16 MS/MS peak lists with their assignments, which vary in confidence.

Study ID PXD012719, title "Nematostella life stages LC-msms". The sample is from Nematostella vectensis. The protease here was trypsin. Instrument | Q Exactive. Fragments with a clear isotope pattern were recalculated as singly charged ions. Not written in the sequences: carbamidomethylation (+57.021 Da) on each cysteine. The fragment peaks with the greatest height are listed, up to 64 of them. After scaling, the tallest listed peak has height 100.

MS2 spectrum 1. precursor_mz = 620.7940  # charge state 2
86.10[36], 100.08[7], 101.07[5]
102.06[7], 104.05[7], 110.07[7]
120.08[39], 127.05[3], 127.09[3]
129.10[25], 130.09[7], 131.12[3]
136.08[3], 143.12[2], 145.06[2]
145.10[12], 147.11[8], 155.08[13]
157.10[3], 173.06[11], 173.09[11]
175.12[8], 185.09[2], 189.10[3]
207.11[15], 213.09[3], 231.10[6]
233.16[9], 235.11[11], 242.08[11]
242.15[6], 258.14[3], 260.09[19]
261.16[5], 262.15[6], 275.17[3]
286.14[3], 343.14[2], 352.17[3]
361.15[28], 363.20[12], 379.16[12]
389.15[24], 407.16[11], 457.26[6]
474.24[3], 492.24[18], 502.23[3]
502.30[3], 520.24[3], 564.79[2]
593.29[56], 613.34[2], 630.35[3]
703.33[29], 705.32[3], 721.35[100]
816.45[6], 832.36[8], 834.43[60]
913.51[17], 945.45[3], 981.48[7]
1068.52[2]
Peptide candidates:
- GDSFIQTETSR, 99%
Modified residues: none
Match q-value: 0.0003
Ion assignments: 175.12 [y1]; 262.15 [y2]; 363.20 [y3]; 492.24 [y4]; 593.29 [y5]; 721.35 [y6]; 834.43 [y7]; 173.06 [b2]; 260.09 [b3]; 407.16 [b4]; 520.24 [b5]; 474.24 [y4-H2O]; 703.33 [y6-H2O]; 352.17 [y6-H2O++]; 242.08 [b3-H2O]; 389.15 [b4-H2O]; 502.23 [b5-H2O]; 145.06 [a2]; 379.16 [a4]; 207.11 [int. SF-CO]; 213.09 [int. TE-H2O]; 231.10 [int. TE]; 233.16 [int. FI-CO]; 235.11 [int. SF]; 242.15 [int. IQ]; 261.16 [int. FI]; 86.10 [imm. L/I]; 101.07 [imm. Q]; 102.06 [imm. E]; 120.08 [imm. F]

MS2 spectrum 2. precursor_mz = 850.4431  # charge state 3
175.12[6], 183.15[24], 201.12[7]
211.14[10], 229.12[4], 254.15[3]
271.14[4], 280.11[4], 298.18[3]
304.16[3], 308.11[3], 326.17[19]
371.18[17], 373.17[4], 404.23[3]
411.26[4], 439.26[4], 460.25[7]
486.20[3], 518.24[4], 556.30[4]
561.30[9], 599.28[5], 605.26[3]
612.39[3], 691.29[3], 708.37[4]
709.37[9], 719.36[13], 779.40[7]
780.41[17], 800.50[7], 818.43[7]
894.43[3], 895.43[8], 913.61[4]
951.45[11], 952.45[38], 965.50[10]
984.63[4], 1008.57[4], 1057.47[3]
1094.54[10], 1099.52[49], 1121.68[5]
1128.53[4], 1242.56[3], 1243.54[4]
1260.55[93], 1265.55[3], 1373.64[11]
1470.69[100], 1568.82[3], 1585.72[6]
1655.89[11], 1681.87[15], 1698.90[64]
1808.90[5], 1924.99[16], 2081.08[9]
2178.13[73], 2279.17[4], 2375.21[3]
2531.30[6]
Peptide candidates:
- VGNTPGVVQECTADHAIGLLLASAR, 90%
Modified residues: only the fixed ones
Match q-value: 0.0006
Ion assignments: 175.12 [y1]; 404.23 [y4]; 800.50 [y8]; 984.63 [y10]; 1121.68 [y11]; 1568.82 [y15]; 1924.99 [y18]; 2081.08 [y20]; 2178.13 [y21]; 2279.17 [y22]; 271.14 [b3]; 2375.21 [b24]; 612.39 [y6-H2O]; 1808.90 [y17-NH3]

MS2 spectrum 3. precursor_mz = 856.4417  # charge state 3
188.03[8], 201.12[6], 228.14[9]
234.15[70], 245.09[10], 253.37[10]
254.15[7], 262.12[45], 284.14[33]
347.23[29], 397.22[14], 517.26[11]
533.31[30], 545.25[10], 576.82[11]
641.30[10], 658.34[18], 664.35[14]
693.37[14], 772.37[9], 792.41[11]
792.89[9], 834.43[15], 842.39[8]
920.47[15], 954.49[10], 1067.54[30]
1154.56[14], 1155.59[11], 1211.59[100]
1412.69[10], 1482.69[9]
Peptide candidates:
- FNPWIGGSILASLGSFQQMWISK, 99%
Modified residues: none
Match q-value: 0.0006
Ion assignments: 234.15 [y2]; 347.23 [y3]; 533.31 [y4]; 664.35 [y5]; 792.41 [y6]; 920.47 [y7]; 1067.54 [y8]; 1154.56 [y9]; 1211.59 [y10]; 262.12 [b2]; 545.25 [b4]; 658.34 [b5]; 772.37 [b7]; 245.09 [b2-NH3]; 842.39 [b8-NH3]; 954.49 [b9-H2O]; 517.26 [a4]; 201.12 [int. SI]; 228.14 [int. IGG]; 284.14 [int. PW]; 397.22 [int. PWI]

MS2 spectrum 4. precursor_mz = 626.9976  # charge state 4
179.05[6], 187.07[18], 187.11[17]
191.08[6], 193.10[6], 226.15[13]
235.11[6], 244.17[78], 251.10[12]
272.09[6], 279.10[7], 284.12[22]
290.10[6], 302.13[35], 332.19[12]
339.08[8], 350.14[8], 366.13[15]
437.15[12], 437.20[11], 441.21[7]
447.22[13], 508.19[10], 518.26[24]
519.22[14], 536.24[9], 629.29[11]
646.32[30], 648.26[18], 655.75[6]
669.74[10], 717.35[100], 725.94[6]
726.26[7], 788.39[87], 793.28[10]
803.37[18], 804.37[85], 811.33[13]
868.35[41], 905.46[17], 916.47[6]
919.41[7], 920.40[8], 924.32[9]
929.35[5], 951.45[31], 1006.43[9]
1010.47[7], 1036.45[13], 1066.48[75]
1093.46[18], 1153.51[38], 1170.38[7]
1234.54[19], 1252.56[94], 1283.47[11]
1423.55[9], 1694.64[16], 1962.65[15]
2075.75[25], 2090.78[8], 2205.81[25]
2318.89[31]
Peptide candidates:
- DAIDCHDGKHCCPAGYECDPK, 90%
Modified residues: only the fixed ones
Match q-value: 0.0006
Ion assignments: 244.17 [y2]; 519.22 [y4]; 648.26 [y5]; 811.33 [y6]; 868.35 [y7]; 1036.45 [y9]; 2090.78 [y17]; 2205.81 [y18]; 2318.89 [y19]; 187.07 [b2]; 1694.64 [b15]; 929.35 [b16++]; 226.15 [y2-H2O]; 669.74 [y11-H2O++]; 726.26 [b12-H2O++]

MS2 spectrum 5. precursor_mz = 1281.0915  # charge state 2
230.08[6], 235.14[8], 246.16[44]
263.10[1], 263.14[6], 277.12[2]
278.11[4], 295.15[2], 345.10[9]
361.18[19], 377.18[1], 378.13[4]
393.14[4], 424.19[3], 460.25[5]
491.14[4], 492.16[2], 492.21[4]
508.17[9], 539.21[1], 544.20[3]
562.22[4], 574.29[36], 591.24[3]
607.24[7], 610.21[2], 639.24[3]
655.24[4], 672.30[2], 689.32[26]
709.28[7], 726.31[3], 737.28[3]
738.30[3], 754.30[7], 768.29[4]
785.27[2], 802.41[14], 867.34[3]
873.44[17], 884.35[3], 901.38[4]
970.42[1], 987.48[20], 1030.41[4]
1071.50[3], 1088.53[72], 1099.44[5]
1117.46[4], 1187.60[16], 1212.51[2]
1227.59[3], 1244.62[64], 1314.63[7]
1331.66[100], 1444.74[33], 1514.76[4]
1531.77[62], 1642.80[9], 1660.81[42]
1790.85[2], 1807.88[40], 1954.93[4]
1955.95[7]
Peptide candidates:
- VYNDDFFESLSGVTNALDNVDAR, 99%
Modified residues: none
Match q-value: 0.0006
Ion assignments: 246.16 [y2]; 361.18 [y3]; 460.25 [y4]; 574.29 [y5]; 689.32 [y6]; 802.41 [y7]; 873.44 [y8]; 987.48 [y9]; 1088.53 [y10]; 1187.60 [y11]; 1244.62 [y12]; 1331.66 [y13]; 1444.74 [y14]; 1531.77 [y15]; 1660.81 [y16]; 1807.88 [y17]; 263.14 [b2]; 377.18 [b3]; 492.21 [b4]; 607.24 [b5]; 754.30 [b6]; 901.38 [b7]; 1030.41 [b8]; 1117.46 [b9]; 672.30 [y6-NH3]; 1071.50 [y10-NH3]; 1227.59 [y12-NH3]; 1314.63 [y13-NH3]; 1642.80 [y16-H2O]; 1790.85 [y17-NH3]; 737.28 [b6-NH3]; 884.35 [b7-NH3]; 1099.44 [b9-H2O]; 1212.51 [b10-H2O]; 235.14 [a2]; 726.31 [a6]; 230.08 [int. ND]; 263.10 [int. DF]; 277.12 [int. FE]; 278.11 [int. YN]; 295.15 [int. FF]; 345.10 [int. NDD]; 378.13 [int. DDF]; 393.14 [int. YND]; 424.19 [int. FFE]; 508.17 [int. YNDD]

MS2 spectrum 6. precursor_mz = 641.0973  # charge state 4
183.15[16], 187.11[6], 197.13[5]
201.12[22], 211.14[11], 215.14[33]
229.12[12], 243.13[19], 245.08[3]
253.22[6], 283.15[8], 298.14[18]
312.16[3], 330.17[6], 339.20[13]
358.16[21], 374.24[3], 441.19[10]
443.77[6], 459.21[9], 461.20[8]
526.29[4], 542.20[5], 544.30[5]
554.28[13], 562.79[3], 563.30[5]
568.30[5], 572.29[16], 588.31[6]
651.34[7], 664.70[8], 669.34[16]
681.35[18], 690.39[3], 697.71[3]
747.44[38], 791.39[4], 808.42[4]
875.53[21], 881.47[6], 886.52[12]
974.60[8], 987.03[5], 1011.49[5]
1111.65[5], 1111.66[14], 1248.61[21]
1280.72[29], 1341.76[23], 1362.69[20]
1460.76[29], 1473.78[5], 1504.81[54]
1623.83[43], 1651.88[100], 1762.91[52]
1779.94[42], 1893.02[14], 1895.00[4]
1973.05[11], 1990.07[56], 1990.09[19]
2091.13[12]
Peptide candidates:
- LEDITPLQFYTEHVKPLYNIK, 99%
Modified residues: none
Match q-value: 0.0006
Ion assignments: 374.24 [y3]; 747.44 [y6]; 875.53 [y7]; 974.60 [y8]; 1111.66 [y9]; 1341.76 [y11]; 1504.81 [y12]; 1651.88 [y13]; 1779.94 [y14]; 1893.02 [y15]; 1990.07 [y16]; 2091.13 [y17]; 697.71 [y17+++]; 243.13 [b2]; 358.16 [b3]; 572.29 [b5]; 669.34 [b6]; 1762.91 [y14-NH3]; 881.47 [y14-H2O++]; 1973.05 [y16-NH3]; 987.03 [y16-NH3++]; 554.28 [b5-H2O]; 651.34 [b6-H2O]; 215.14 [a2]; 330.17 [a3]; 544.30 [a5]; 183.15 [int. PL-CO]; 201.12 [int. DI-CO]; 211.14 [int. PL]; 229.12 [int. DI]; 245.08 [int. ED]; 339.20 [int. PLQ]; 459.21 [int. EDIT]

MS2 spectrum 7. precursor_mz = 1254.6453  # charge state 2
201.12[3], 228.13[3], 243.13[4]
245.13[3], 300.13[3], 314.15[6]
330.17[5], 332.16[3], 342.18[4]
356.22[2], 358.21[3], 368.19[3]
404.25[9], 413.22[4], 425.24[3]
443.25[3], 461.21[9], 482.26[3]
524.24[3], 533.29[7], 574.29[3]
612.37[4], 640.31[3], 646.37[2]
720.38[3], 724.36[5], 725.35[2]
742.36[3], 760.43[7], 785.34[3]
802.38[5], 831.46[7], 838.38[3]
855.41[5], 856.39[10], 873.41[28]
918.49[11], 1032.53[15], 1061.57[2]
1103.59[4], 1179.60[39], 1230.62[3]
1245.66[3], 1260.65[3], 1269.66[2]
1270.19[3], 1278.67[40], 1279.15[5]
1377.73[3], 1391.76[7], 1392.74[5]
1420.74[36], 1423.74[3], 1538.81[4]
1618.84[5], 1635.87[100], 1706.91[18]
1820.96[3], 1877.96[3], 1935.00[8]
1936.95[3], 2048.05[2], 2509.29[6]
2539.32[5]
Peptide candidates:
- MSLELGGNAPFIVFNSANIESAVK, 99%
Modified residues: none
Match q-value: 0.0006
Ion assignments: 404.25 [y4]; 533.29 [y5]; 646.37 [y6]; 760.43 [y7]; 831.46 [y8]; 918.49 [y9]; 1032.53 [y10]; 1179.60 [y11]; 1278.67 [y12]; 1391.76 [y13]; 1538.81 [y14]; 1635.87 [y15]; 1706.91 [y16]; 1820.96 [y17]; 1877.96 [y18]; 1935.00 [y19]; 332.16 [b3]; 461.21 [b4]; 574.29 [b5]; 802.38 [b8]; 873.41 [b9]; 1230.62 [b12]; 1260.65 [y12-H2O]; 1618.84 [y15-NH3]; 314.15 [b3-H2O]; 785.34 [b8-NH3]; 855.41 [b9-H2O]; 856.39 [b9-NH3]; 201.12 [int. SL]; 228.13 [int. NI]; 243.13 [int. LE]; 245.13 [int. PF]; 300.13 [int. GGNA]; 330.17 [int. SLE]; 342.18 [int. LGGN]; 356.22 [int. LEL]; 358.21 [int. PFI]; 443.25 [int. SLEL]

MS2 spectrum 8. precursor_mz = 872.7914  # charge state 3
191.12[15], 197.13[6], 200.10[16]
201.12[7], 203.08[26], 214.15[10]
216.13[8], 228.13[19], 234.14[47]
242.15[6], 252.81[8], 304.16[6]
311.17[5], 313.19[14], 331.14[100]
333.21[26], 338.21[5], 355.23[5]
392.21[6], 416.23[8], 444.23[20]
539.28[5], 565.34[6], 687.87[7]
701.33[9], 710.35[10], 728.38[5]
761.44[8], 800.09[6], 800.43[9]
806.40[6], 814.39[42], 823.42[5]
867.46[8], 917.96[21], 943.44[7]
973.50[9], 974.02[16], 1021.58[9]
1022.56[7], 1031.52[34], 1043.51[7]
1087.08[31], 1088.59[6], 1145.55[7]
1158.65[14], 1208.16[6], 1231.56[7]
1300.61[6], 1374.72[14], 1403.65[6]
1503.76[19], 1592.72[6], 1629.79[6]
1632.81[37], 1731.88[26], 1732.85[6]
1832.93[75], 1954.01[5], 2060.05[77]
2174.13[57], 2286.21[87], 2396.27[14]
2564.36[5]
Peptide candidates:
- MAQLLNLTVEESEHFLSELVVSK, 99%
Modified residues: none
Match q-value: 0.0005
Ion assignments: 234.14 [y2]; 333.21 [y3]; 761.44 [y7]; 1021.58 [y9]; 1158.65 [y10]; 1374.72 [y12]; 687.87 [y12++]; 1503.76 [y13]; 1632.81 [y14]; 1731.88 [y15]; 1832.93 [y16]; 973.50 [y17++]; 2060.05 [y18]; 1087.08 [y19++]; 2286.21 [y20]; 203.08 [b2]; 331.14 [b3]; 444.23 [b4]; 216.13 [y2-H2O]; 2396.27 [y21-H2O]; 416.23 [a4]; 200.10 [int. AQ]; 201.12 [int. TV]; 214.15 [int. QL-CO]; 228.13 [int. LN]; 242.15 [int. QL]; 313.19 [int. AQL]; 355.23 [int. QLL]

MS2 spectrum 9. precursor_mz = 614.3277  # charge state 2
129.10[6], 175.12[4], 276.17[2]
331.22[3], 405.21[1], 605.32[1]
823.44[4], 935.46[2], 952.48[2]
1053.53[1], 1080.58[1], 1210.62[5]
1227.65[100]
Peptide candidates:
- FKEYSIERR, 99%
Modified residues: none
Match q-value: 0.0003
Ion assignments: 175.12 [y1]; 331.22 [y2]; 823.44 [y6]; 952.48 [y7]; 1080.58 [y8]; 276.17 [b2]; 405.21 [b3]; 1053.53 [b8]; 935.46 [y7-NH3]; 605.32 [p-H2O++]; 1227.65 [p]

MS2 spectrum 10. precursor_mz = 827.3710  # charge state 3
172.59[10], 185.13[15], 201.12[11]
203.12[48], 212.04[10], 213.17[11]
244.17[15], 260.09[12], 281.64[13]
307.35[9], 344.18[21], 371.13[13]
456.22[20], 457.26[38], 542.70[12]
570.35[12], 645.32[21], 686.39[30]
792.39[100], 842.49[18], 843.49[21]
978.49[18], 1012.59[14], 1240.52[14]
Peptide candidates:
- DGSLTFEDFLDMMSVFSENAPK, 90%
Modified residues: none
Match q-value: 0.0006
Ion assignments: 244.17 [y2]; 645.32 [y6]; 792.39 [y7]; 978.49 [y9]; 260.09 [b3]; 1240.52 [b11]

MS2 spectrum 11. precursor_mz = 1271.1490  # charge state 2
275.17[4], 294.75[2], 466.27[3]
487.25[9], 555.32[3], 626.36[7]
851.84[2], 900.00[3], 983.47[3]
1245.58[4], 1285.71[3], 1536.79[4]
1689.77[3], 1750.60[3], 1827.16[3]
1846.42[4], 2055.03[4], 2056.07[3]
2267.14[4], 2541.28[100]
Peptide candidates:
- (ac)-AVLSAAALLDELMGSDRDLAPDQK, 60%
Ion assignments: 275.17 [y2]; 487.25 [y4]; 1689.77 [y15]; 555.32 [b6]; 626.36 [b7]; 2055.03 [b20]; 2267.14 [b22]; 466.27 [b5-H2O]; 2541.28 [p]

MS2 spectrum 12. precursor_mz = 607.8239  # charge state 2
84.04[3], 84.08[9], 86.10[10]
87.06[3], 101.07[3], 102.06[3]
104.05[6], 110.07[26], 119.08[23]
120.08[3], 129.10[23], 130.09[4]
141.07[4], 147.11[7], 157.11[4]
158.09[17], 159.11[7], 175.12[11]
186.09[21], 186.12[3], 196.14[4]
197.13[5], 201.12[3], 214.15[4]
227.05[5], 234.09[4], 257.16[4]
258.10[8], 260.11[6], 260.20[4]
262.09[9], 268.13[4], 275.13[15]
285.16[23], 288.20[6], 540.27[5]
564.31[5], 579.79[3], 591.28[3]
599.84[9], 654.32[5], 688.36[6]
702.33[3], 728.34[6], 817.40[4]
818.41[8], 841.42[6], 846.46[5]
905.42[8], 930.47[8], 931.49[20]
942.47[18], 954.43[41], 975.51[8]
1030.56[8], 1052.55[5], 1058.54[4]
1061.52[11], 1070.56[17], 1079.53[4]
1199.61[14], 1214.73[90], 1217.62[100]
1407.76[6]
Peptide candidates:
- NAVLENAQDIK, 90%
Modified residues: none
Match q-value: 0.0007
Ion assignments: 147.11 [y1]; 260.20 [y2]; 688.36 [y6]; 817.40 [y7]; 186.09 [b2]; 285.16 [b3]; 129.10 [y1-H2O]; 130.09 [y1-NH3]; 268.13 [b3-NH3]; 87.06 [a1]; 158.09 [a2]; 257.16 [a3]; 84.04 [imm. E-H2O]; 84.08 [imm. K-NH3]; 86.10 [imm. L/I]; 101.07 [imm. Q]; 102.06 [imm. E]

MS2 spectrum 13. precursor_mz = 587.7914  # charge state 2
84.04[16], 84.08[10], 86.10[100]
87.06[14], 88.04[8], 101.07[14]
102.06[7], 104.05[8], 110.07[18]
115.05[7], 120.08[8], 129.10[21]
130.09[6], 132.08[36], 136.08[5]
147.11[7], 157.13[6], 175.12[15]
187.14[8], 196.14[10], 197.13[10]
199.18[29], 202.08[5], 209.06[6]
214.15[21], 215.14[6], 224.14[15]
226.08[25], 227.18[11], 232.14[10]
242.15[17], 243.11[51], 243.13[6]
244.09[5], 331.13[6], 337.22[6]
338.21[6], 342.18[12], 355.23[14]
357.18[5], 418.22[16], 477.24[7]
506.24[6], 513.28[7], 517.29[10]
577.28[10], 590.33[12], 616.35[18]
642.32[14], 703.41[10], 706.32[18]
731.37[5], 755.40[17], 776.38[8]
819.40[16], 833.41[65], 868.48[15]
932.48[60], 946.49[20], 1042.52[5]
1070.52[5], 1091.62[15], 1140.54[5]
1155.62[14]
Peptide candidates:
- NQVGCVVWGR, 99%
Modified residues: only the fixed ones
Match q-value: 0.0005
Ion assignments: 175.12 [y1]; 232.14 [y2]; 418.22 [y3]; 517.29 [y4]; 776.38 [y6]; 833.41 [y7]; 932.48 [y8]; 243.11 [b2]; 342.18 [b3]; 226.08 [b2-NH3]; 87.06 [a1]; 84.04 [imm. Q-NH3]; 101.07 [imm. Q]

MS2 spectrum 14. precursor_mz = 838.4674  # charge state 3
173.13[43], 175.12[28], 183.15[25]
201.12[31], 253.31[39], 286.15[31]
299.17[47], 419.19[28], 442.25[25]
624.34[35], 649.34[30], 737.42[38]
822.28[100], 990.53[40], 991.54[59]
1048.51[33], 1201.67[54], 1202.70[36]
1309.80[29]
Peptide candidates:
- QGLIQGDKPVIYPILQWLFER, 60%
Ion assignments: 175.12 [y1]; 991.54 [y7]; 1201.67 [y9]; 299.17 [b3]; 286.15 [y2-H2O]

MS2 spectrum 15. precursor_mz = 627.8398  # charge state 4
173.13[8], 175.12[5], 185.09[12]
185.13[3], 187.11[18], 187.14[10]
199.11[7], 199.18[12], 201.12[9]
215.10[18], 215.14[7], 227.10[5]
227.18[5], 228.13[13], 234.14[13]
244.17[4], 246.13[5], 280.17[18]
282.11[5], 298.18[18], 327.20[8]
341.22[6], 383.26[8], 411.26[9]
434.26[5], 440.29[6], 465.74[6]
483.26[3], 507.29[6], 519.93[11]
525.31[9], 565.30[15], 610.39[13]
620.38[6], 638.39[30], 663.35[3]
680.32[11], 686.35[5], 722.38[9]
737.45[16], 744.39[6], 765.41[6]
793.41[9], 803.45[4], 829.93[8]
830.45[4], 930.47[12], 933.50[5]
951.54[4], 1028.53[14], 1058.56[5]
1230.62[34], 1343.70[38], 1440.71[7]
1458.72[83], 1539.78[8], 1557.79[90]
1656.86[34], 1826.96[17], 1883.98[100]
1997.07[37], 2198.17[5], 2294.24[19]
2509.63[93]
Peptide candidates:
- VDPSLIGGLVVDLGDKHIDMSISK, 99%
Modified residues: none
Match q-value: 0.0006
Ion assignments: 234.14 [y2]; 434.26 [y4]; 565.30 [y5]; 680.32 [y6]; 793.41 [y7]; 930.47 [y8]; 465.74 [y8++]; 1058.56 [y9]; 1230.62 [y11]; 1343.70 [y12]; 1458.72 [y13]; 1557.79 [y14]; 519.93 [y14+++]; 1656.86 [y15]; 1826.96 [y17]; 1883.98 [y18]; 1997.07 [y19]; 2294.24 [y22]; 765.41 [y22+++]; 215.10 [b2]; 951.54 [b10]; 663.35 [y12-H2O++]; 1440.71 [y13-H2O]; 1539.78 [y14-H2O]; 933.50 [y18-H2O++]; 187.11 [a2]; 173.13 [int. SL-CO]; 185.09 [int. PS]; 199.18 [int. LI-CO]; 201.12 [int. SL]; 227.18 [int. LI]; 228.13 [int. IGG]; 280.17 [int. PSL-H2O]; 298.18 [int. PSL]; 327.20 [int. GGLV]; 341.22 [int. LIGG]; 411.26 [int. PSLI]

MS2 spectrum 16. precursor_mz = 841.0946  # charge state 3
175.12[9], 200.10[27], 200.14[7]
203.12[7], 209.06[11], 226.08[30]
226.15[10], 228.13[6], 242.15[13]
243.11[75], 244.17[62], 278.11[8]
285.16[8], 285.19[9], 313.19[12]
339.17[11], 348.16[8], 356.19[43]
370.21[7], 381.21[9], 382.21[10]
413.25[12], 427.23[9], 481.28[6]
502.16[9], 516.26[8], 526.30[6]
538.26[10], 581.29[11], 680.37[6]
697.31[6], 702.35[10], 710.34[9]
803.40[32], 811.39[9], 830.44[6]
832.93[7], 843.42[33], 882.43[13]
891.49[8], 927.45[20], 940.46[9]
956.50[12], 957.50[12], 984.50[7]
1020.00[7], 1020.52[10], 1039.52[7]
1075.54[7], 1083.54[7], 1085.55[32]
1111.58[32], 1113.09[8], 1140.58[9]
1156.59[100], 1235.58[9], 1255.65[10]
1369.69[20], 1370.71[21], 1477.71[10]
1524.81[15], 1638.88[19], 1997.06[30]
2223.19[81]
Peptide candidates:
- NQLQALYNVYQFVHGQMSGVPK, 90%
Modified residues: none
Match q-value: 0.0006
Ion assignments: 244.17 [y2]; 803.40 [y8]; 940.46 [y9]; 1039.52 [y10]; 1477.71 [y13]; 927.45 [y16++]; 1083.54 [y19++]; 243.11 [b2]; 356.19 [b3]; 226.15 [y2-H2O]; 226.08 [b2-NH3]; 339.17 [b3-NH3]; 538.26 [b5-NH3]; 313.19 [int. LQA]; 370.21 [int. QLQ]